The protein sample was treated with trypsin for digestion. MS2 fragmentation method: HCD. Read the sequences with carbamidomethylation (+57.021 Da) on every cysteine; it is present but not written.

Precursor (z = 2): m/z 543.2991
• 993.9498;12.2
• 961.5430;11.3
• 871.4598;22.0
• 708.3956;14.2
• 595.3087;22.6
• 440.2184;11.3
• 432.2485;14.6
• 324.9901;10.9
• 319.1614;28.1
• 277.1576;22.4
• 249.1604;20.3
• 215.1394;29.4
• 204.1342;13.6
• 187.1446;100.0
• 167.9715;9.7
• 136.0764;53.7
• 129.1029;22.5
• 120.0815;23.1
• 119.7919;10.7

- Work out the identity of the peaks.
  129.1029,y_1-18
136.0764,imm Y
187.1446,a_2
204.1342,y_2
215.1394,b_2
249.1604,internal LY-28
277.1576,internal LY
319.1614,y_3
432.2485,y_4
440.2184,internal YLY
595.3087,y_5
708.3956,y_6
871.4598,y_7

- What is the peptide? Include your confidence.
  TLYLYIN[+0.9840]GK, 0.99